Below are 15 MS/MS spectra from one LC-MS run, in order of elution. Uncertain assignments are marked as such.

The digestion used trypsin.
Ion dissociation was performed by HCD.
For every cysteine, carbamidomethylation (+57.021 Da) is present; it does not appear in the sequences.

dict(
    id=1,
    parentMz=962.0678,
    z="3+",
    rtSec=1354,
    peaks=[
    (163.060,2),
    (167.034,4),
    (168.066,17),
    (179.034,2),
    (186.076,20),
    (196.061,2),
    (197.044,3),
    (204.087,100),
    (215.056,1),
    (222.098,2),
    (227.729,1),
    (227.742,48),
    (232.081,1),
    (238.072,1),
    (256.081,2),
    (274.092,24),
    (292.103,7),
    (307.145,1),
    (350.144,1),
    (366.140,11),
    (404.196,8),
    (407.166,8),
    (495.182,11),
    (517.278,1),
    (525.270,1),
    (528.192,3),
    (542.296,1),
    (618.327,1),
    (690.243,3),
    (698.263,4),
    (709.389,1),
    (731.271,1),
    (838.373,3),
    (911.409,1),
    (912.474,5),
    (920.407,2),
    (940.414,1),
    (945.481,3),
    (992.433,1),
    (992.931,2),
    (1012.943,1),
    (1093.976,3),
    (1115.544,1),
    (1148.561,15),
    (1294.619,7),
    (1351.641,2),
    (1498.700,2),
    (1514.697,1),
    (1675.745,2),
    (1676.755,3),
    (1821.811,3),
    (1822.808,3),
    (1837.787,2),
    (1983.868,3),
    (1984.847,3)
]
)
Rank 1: GGN[Glycan:HexNAc5Hex3Fuc1NeuAc1]VTLPCK
Match confidence: fairly high
Calculated mass: 2883.1836 Da; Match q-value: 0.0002; Order not shown by the fragments: G1-V4, C8-K9
Ions assigned: 168.066 HexNAc-2H2O oxonium, 186.076 HexNAc-H2O oxonium, 204.087 HexNAc oxonium, 274.092 NeuAc-H2O oxonium, 292.103 NeuAc oxonium, 307.145 y2, 366.140 HexHexNAc oxonium, 404.196 y3, 517.278 y4, 525.270 b6-NH3, 528.192 Hex2HexNAc oxonium, 542.296 b6, 618.327 y5, 838.373 Y4 2+, 945.481 Y0, 1148.561 Y1, 1294.619 Y1+Fuc, 1351.641 Y2, 1675.745 Y4, 1676.755 Y4 isotope, 1837.787 Y5

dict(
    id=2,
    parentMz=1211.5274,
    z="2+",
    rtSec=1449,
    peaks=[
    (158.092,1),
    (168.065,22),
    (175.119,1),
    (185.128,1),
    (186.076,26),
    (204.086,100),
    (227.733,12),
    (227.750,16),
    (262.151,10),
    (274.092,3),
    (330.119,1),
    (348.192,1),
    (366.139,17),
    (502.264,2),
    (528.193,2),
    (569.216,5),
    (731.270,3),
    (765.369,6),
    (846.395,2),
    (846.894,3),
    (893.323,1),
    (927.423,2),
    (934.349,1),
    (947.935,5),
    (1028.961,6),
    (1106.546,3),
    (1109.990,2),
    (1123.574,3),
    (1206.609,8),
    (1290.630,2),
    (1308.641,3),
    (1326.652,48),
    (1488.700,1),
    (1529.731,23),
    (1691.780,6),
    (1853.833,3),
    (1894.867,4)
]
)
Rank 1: LAYATIN[Glycan:HexNAc4Hex3]DSR
Match confidence: fairly high
Calculated mass: 2421.0429 Da; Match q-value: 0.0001; Order not shown by the fragments: L1-A2, A4-D8
Ions assigned: 158.092 y1-NH3, 168.065 HexNAc-2H2O oxonium, 175.119 y1, 185.128 b2, 186.076 HexNAc-H2O oxonium, 204.086 HexNAc oxonium, 262.151 y2, 348.192 b3, 366.139 HexHexNAc oxonium, 502.264 b5-H2O, 528.193 Hex2HexNAc oxonium, 765.369 Y2 2+, 846.395 Y3 2+, 846.894 Y3 2+ isotope, 927.423 Y4 2+, 1123.574 Y0, 1326.652 Y1, 1529.731 Y2, 1691.780 Y3, 1853.833 Y4

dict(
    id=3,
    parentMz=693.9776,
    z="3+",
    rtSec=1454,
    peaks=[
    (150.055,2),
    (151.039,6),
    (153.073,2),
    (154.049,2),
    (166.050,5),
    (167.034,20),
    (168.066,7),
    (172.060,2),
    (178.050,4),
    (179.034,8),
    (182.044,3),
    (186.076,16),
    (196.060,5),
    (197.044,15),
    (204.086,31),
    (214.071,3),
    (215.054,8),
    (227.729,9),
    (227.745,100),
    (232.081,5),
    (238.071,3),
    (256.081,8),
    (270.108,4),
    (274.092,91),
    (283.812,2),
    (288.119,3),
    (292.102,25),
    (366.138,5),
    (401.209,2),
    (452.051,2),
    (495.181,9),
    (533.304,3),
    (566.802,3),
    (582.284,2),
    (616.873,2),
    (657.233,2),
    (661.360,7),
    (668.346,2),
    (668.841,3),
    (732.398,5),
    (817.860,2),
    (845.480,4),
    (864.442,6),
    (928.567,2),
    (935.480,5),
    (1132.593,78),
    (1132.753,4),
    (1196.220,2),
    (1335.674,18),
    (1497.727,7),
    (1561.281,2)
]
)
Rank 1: unassigned

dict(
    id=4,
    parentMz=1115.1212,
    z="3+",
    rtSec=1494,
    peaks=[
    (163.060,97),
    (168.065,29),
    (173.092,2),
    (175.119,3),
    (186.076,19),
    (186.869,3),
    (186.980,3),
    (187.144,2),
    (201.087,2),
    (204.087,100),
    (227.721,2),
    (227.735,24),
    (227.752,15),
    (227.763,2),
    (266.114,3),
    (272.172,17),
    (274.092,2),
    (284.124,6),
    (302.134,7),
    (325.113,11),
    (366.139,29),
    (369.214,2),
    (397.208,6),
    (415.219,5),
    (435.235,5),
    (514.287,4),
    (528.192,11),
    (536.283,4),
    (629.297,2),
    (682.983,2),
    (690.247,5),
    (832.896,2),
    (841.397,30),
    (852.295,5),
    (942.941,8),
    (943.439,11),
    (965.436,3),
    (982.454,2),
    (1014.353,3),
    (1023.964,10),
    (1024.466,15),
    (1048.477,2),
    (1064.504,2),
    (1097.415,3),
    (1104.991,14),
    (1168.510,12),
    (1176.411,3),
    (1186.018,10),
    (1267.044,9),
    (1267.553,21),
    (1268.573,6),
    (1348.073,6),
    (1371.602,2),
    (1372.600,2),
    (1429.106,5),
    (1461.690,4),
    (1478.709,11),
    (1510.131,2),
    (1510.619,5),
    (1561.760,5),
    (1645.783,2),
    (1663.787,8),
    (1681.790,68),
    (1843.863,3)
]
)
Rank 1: EATIVGEN[Glycan:HexNAc2Hex9]ETYPR
Match confidence: fairly high
Calculated mass: 3342.3390 Da; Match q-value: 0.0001; Order not shown by the fragments: E1-A2, G6-E9
Ions assigned: 168.065 HexNAc-2H2O oxonium, 173.092 a2, 175.119 y1, 186.076 HexNAc-H2O oxonium, 201.087 b2, 204.087 HexNAc oxonium, 272.172 y2, 284.124 b3-H2O, 302.134 b3, 366.139 HexHexNAc oxonium, 397.208 b4-H2O, 415.219 b4, 435.235 y3, 514.287 b5, 528.192 Hex2HexNAc oxonium, 536.283 y4, 682.983 Y3 3+, 841.397 Y1 2+, 942.941 Y2 2+, 943.439 b9, 965.436 y8, 1023.964 Y3 2+, 1024.466 Y3 2+ isotope, 1064.504 y9, 1104.991 Y4 2+, 1186.018 Y5 2+, 1478.709 Y0, 1681.790 Y1

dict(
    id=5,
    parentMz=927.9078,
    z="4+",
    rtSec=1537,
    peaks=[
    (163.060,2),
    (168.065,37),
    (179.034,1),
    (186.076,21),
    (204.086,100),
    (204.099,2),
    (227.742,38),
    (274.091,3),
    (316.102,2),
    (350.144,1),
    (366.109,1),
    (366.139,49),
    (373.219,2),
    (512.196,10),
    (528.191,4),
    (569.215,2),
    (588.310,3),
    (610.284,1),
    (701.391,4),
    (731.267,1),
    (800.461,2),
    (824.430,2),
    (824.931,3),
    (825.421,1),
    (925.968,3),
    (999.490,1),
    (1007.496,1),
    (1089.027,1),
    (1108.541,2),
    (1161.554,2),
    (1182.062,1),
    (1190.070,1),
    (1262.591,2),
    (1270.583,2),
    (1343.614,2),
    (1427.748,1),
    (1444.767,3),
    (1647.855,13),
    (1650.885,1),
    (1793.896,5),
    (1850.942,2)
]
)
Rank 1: ANSTGTLVITNPTR carrying about 2264 Da of N-glycan of unsettled composition
Match confidence: fairly high
Ions assigned: 168.065 HexNAc-2H2O oxonium, 186.076 HexNAc-H2O oxonium, 204.086 HexNAc oxonium, 366.139 HexHexNAc oxonium, 373.219 y3, 512.196 HexHexNAcFuc oxonium, 528.191 Hex2HexNAc oxonium, 588.310 y5, 701.391 y6, 800.461 y7, 824.430 Y1 2+, 824.931 Y1 2+ isotope, 925.968 Y2 2+, 1444.767 Y0, 1647.855 Y1, 1793.896 Y1+Fuc, 1850.942 Y2

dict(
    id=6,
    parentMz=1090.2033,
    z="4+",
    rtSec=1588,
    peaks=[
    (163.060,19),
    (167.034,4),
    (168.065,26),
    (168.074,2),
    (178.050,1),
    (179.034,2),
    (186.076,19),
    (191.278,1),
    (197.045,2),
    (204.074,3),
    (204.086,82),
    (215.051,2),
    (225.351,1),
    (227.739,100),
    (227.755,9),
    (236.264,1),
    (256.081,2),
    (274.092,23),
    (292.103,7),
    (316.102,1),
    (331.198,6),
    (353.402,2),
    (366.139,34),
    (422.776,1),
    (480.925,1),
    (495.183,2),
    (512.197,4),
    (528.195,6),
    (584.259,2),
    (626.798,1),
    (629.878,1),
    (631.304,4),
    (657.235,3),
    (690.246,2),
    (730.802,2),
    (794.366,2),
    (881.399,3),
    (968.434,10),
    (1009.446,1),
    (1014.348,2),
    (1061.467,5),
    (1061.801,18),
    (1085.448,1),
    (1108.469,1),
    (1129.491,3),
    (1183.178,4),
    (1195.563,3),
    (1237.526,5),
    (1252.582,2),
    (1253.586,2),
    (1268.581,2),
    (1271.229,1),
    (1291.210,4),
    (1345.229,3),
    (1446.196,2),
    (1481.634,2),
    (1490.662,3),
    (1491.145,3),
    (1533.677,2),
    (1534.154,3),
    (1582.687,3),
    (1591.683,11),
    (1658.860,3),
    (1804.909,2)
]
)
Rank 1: ENDTGIVGQHSSCDVQGGGISSYANDPSK with an N-glycan of about 1378 Da, composition not settled
Match confidence: fairly high
Ions assigned: 168.065 HexNAc-2H2O oxonium, 186.076 HexNAc-H2O oxonium, 204.086 HexNAc oxonium, 331.198 y3, 366.139 HexHexNAc oxonium, 528.195 Hex2HexNAc oxonium, 626.798 y13 2+, 631.304 y6, 794.366 y7, 881.399 y8, 968.434 y9, 1061.467 Y1 3+, 1061.801 Y1 3+ isotope, 1183.178 Y3 3+, 1195.563 y12, 1252.582 y13, 1253.586 y13 isotope, 1291.210 Y5 3+, 1591.683 Y1 2+

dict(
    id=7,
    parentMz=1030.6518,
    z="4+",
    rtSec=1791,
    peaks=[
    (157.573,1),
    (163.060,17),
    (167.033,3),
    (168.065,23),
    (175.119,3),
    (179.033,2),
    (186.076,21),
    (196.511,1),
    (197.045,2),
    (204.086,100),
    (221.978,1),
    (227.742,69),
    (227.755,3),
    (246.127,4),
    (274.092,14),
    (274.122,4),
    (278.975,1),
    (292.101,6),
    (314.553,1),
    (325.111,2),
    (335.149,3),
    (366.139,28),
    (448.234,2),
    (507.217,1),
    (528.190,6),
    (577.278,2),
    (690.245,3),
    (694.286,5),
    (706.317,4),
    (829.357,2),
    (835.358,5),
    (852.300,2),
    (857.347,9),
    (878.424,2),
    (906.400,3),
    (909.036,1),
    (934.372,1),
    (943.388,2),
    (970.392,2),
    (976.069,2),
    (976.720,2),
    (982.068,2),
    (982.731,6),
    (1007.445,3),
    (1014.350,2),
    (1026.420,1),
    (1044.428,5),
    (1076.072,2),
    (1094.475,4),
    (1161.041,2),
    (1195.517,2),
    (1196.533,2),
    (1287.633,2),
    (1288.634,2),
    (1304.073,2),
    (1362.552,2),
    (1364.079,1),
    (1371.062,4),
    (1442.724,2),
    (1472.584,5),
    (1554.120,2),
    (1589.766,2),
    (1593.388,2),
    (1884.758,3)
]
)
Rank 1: CLYGEAYPSCSSGNTSTAEEELCR carrying about 1378 Da of N-glycan of unsettled composition
Match confidence: fairly high
Ions assigned: 168.065 HexNAc-2H2O oxonium, 175.119 y1, 186.076 HexNAc-H2O oxonium, 204.086 HexNAc oxonium, 246.127 a2, 274.122 b2, 335.149 y2, 366.139 HexHexNAc oxonium, 448.234 y3, 528.190 Hex2HexNAc oxonium, 577.278 y4, 694.286 b6, 706.317 y5, 829.357 a7, 835.358 y6, 857.347 b7, 906.400 y7, 934.372 y17-NH3 2+, 982.068 Y1 3+, 1007.445 y8, 1094.475 y9, 1195.517 y10, 1371.062 Y0 2+, 1472.584 Y1 2+, 1884.758 y17

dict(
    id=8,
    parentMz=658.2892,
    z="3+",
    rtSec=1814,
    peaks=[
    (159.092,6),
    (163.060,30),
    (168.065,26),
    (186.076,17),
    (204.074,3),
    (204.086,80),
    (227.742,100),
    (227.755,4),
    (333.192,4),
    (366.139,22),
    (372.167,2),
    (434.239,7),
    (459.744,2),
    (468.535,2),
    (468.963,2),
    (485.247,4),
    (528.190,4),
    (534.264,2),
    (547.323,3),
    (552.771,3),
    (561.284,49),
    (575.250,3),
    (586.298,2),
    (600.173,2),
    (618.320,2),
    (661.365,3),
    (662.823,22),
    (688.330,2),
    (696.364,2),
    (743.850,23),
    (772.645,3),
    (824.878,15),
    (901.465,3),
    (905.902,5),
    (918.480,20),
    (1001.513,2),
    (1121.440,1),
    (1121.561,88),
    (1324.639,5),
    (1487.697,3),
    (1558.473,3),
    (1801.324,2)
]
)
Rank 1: WAN[Glycan:HexNAc2Hex4]ITWK
Match confidence: fairly high
Calculated mass: 1971.8460 Da; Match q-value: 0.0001; Order not shown by the fragments: W1-A2, W6-K7
Ions assigned: 159.092 immonium W, 168.065 HexNAc-2H2O oxonium, 186.076 HexNAc-H2O oxonium, 204.086 HexNAc oxonium, 333.192 y2, 366.139 HexHexNAc oxonium, 372.167 b3, 434.239 y3, 459.744 Y0 2+, 485.247 b4, 528.190 Hex2HexNAc oxonium, 547.323 y4, 561.284 Y1 2+, 586.298 b5, 661.365 y5, 662.823 Y2 2+, 743.850 Y3 2+, 824.878 Y4 2+, 905.902 Y5 2+, 918.480 Y0, 1121.561 Y1, 1324.639 Y2

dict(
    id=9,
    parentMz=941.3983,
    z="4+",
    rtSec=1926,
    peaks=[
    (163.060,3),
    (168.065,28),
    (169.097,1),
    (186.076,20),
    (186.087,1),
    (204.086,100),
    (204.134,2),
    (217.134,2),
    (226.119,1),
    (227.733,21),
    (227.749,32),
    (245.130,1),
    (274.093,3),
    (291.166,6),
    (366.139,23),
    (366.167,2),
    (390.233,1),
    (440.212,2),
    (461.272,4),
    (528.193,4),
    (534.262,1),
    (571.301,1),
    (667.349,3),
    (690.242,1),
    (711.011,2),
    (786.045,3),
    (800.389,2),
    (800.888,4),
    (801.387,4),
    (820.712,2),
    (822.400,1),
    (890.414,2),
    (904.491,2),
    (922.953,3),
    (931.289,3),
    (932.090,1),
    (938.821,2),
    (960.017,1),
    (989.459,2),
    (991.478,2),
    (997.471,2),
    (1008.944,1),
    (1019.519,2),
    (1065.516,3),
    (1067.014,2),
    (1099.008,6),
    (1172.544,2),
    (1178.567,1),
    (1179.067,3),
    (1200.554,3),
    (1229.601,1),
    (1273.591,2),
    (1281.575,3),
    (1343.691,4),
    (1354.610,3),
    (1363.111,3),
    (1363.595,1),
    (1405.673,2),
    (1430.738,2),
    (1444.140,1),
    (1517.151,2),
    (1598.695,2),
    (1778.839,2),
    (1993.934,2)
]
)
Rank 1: TN[Glycan:HexNAc4Hex5Fuc1]STCSPNLDACLVAVSGK
Match confidence: fairly high
Calculated mass: 3761.5640 Da; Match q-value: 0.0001; Order not shown by the fragments: T1-N2, S3-C5, P7-L9, A11-V14, G18-K19
Ions assigned: 168.065 HexNAc-2H2O oxonium, 186.076 HexNAc-H2O oxonium, 204.086 HexNAc oxonium, 204.134 y2, 291.166 y3, 366.139 HexHexNAc oxonium, 390.233 y4, 440.212 int PNLD, 461.272 y5, 528.193 Hex2HexNAc oxonium, 904.491 y9, 997.471 Y0 2+, 1019.519 y10, 1099.008 Y1 2+, 1200.554 Y2 2+, 1281.575 Y3 2+, 1343.691 y13, 1430.738 y14, 1778.839 y17, 1993.934 Y0

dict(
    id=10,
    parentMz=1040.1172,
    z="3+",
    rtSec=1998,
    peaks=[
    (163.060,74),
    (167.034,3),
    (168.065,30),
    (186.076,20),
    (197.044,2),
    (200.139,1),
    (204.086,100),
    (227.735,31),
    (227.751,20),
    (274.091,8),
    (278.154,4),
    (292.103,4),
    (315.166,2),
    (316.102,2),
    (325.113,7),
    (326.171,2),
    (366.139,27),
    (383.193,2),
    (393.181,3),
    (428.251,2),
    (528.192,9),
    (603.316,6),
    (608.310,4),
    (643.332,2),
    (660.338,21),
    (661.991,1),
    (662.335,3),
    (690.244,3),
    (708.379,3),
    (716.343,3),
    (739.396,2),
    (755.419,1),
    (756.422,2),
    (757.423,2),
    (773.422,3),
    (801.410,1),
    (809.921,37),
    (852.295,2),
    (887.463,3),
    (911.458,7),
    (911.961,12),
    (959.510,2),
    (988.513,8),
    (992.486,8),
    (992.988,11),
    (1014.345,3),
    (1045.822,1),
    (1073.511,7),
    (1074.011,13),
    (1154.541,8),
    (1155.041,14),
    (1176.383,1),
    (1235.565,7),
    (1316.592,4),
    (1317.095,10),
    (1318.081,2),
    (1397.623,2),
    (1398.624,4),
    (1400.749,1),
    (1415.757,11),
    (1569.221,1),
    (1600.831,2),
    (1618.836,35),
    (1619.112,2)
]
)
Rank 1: LSNITNIGPLDMK with an N-glycan of about 1703 Da, composition not settled
Match confidence: fairly high
Ions assigned: 168.065 HexNAc-2H2O oxonium, 186.076 HexNAc-H2O oxonium, 204.086 HexNAc oxonium, 278.154 y2, 315.166 b3, 326.171 int PLD, 366.139 HexHexNAc oxonium, 383.193 int GPLD, 393.181 y3, 428.251 b4, 528.192 Hex2HexNAc oxonium, 603.316 y5, 643.332 b6, 660.338 y6, 661.991 Y3 3+, 708.379 Y0 2+, 739.396 b7-NH3, 755.419 y7-H2O, 756.422 b7, 773.422 y7, 809.921 Y1 2+, 887.463 y8, 911.458 Y2 2+, 911.961 Y2 2+ isotope, 988.513 y9, 992.486 Y3 2+, 992.988 Y3 2+ isotope, 1073.511 Y4 2+, 1074.011 Y4 2+ isotope, 1154.541 Y5 2+, 1155.041 Y5 2+ isotope, 1415.757 Y0, 1618.836 Y1

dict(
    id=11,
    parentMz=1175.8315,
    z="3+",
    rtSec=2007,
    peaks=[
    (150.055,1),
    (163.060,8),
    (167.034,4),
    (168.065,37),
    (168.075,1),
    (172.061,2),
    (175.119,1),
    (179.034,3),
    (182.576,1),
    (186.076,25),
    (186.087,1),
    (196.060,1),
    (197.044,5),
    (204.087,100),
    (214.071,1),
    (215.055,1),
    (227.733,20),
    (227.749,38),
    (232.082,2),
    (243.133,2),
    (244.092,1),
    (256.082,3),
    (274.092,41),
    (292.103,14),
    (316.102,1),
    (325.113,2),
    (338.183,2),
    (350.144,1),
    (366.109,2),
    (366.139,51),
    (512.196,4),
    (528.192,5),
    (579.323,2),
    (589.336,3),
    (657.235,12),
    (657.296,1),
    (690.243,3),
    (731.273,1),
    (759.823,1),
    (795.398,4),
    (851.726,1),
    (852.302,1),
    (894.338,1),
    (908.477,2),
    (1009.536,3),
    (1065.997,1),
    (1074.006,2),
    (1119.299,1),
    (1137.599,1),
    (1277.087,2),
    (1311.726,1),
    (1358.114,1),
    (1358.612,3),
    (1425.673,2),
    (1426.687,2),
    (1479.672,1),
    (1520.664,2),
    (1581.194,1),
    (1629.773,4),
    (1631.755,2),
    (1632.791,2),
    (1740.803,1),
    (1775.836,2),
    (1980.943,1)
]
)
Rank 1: LEDFNYNNQTITDQIYR plus an N-glycan near 1378 Da; its composition is open
Match confidence: fairly high
Ions assigned: 168.065 HexNAc-2H2O oxonium, 175.119 y1, 186.076 HexNAc-H2O oxonium, 204.087 HexNAc oxonium, 243.133 b2, 244.092 int DQ, 338.183 y2, 366.139 HexHexNAc oxonium, 528.192 Hex2HexNAc oxonium, 579.323 y4, 795.398 y6, 851.726 Y2 3+, 908.477 y7, 1009.536 y8, 1074.006 Y0 2+, 1137.599 y9, 1277.087 Y2 2+, 1358.114 Y3 2+, 1358.612 Y3 2+ isotope

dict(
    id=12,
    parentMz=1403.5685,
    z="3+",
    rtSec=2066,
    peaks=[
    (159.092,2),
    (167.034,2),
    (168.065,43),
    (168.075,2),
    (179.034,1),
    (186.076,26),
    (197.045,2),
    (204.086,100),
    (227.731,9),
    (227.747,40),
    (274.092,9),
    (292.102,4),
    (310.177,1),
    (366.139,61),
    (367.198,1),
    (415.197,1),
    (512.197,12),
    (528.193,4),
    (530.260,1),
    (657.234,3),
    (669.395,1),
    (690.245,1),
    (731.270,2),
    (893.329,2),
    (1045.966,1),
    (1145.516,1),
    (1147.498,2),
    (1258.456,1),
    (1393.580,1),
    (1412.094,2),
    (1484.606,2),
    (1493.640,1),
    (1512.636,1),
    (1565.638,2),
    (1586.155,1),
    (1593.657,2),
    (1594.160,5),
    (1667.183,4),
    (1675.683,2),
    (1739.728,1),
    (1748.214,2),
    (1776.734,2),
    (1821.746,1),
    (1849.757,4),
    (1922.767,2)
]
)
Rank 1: LDWLGNCSGLNDESYGYK with an N-glycan of about 2118 Da, composition not settled
Match confidence: fairly high
Ions assigned: 159.092 immonium W, 168.065 HexNAc-2H2O oxonium, 186.076 HexNAc-H2O oxonium, 204.086 HexNAc oxonium, 310.177 y2, 366.139 HexHexNAc oxonium, 367.198 y3, 415.197 b3, 512.197 HexHexNAcFuc oxonium, 528.193 Hex2HexNAc oxonium, 530.260 y4, 1045.966 Y0 2+, 1145.516 y10, 1147.498 Y1 2+

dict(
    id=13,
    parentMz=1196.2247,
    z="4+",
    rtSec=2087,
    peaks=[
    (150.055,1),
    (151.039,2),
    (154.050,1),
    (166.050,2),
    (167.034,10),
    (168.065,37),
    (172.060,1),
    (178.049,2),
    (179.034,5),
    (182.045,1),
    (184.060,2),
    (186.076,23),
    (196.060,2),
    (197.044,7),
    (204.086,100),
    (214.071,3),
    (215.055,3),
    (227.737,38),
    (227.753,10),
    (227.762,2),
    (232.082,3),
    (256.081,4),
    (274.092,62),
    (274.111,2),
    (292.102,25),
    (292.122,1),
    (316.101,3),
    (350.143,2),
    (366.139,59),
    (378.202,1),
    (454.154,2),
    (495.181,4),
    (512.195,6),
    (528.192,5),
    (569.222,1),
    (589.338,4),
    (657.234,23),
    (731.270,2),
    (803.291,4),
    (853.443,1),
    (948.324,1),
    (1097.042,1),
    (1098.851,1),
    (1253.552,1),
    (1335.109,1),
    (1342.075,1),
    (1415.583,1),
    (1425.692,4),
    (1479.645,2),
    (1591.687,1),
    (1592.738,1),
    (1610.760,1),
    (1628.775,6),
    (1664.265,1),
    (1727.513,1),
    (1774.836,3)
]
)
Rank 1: no peptide assigned

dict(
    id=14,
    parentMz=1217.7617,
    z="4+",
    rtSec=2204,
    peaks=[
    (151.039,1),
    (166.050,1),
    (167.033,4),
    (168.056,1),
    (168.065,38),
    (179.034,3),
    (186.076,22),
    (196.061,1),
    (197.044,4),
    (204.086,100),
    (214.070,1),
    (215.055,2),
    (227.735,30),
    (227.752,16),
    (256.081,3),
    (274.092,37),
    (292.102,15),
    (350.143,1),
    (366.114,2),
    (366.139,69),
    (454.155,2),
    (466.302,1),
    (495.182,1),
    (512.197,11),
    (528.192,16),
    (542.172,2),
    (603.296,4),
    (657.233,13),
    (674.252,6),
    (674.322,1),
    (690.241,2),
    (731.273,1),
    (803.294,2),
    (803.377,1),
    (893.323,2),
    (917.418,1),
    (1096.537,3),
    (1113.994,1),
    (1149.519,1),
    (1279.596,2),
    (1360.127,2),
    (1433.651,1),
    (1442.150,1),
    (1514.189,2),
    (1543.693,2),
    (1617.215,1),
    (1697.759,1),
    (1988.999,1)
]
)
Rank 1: AVISLLN[Glycan:HexNAc5Hex7Fuc1NeuAc2]ETMNEAPEETK as its M+1 isotope
Match confidence: fairly high
Calculated mass: 4865.9926 Da; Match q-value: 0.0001; Order not shown by the fragments: A1-E8, T9-M10, P14-K18
Ions assigned: 168.065 HexNAc-2H2O oxonium, 186.076 HexNAc-H2O oxonium, 204.086 HexNAc oxonium, 274.092 NeuAc-H2O oxonium, 292.102 NeuAc oxonium, 366.139 HexHexNAc oxonium, 466.302 b5-H2O, 512.197 HexHexNAcFuc oxonium, 528.192 Hex2HexNAc oxonium, 603.296 y5, 657.233 HexHexNAcNeuAc oxonium, 674.322 y6, 803.377 y7, 917.418 y8, 1096.537 Y1 2+, 1149.519 y10, 1360.127 Y4 2+, 1988.999 Y0

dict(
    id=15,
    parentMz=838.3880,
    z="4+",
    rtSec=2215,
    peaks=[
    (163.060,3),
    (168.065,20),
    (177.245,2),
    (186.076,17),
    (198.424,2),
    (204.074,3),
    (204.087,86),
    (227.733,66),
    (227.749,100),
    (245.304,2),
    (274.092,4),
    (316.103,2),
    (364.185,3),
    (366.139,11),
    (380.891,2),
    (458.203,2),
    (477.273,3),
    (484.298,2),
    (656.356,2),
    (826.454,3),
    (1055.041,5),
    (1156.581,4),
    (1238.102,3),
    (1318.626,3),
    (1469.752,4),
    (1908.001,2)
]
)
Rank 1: TVYLYPNQTGLPDPLSK with an N-glycan of about 1445 Da, composition not settled
Match confidence: fairly high
Ions assigned: 168.065 HexNAc-2H2O oxonium, 186.076 HexNAc-H2O oxonium, 204.087 HexNAc oxonium, 364.185 b3, 366.139 HexHexNAc oxonium, 477.273 b4, 656.356 y6, 826.454 y8, 1055.041 Y1 2+, 1156.581 Y2 2+, 1318.626 Y4 2+